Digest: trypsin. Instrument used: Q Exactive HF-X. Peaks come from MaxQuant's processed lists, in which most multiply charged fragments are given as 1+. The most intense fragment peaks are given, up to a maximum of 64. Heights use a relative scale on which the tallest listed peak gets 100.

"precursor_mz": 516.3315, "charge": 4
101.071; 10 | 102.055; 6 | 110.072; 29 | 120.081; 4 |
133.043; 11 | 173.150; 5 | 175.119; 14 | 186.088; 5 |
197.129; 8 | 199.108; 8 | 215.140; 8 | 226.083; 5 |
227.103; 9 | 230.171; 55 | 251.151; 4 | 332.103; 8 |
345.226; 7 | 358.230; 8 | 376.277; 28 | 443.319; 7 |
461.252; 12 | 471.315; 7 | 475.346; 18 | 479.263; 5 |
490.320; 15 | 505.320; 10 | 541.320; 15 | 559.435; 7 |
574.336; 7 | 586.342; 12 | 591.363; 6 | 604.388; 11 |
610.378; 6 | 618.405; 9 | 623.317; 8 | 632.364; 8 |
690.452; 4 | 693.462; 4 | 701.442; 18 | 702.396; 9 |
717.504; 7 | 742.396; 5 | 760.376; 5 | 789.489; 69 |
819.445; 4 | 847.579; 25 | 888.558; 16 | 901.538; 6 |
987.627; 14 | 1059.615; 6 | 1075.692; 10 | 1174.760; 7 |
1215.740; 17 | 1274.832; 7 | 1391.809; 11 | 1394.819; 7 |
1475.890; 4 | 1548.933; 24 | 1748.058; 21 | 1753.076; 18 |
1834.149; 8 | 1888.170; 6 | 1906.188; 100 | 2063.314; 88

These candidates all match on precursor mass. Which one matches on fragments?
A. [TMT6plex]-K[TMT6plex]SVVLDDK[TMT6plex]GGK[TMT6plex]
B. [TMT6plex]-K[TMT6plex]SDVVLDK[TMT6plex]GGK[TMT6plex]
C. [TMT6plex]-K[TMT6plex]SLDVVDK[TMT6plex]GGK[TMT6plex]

Best fit: B

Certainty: 99%
Assignments: 376.277 [y1], 490.320 [y3], 847.579 [y4], 1075.692 [y6], 1174.760 [y7], 1475.890 [y10], 789.489 [b3], 888.558 [b4], 987.627 [b5], 1215.740 [b7], 559.435 [a1], 230.171 [cleaved tag]